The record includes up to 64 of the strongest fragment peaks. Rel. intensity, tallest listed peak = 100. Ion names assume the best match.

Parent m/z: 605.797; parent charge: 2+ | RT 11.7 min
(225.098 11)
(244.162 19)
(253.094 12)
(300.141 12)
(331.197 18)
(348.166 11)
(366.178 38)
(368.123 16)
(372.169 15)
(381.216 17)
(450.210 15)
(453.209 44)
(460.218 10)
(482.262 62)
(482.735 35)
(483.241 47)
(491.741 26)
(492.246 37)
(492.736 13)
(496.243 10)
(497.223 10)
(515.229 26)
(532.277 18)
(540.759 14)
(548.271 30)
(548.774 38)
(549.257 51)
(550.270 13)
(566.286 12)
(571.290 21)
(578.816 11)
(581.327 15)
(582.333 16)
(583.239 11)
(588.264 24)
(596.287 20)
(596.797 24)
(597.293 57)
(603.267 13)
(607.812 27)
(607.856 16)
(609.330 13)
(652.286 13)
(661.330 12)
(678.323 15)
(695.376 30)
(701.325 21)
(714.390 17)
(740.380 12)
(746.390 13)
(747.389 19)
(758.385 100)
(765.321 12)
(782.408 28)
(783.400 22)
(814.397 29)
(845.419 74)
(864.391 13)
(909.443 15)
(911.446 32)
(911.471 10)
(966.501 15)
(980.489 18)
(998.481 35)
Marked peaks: y2 at 244.162 | y3 at 331.197 | b3-H2O at 348.166 | b3 at 366.178 | internal HSPQ at 450.210 | b4 at 453.209 | y9-H2O++ at 482.735 | y9++ at 491.741 | internal PQAMS at 515.229 | y10++ at 549.257 | b5 at 550.270 | precursor-H2O++ at 596.797 | precursor-NH3++ at 597.293 | y6 at 661.330 | b6 at 678.323 | y7-H2O at 740.380 | y7 at 758.385 | y8 at 845.419
Assignment: IDHSPQAMSPK
Est. probability: 99%
Could also be: none
Calculated mass: 1209.5812 Da
Explained intensity: 39%
Cleavages seen: 8 of 10
Neutral mass: 1209.579 Da

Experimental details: The analysed material came from Adineta vaga. The proteins had been digested by trypsin. Source instrument: timsTOF Pro.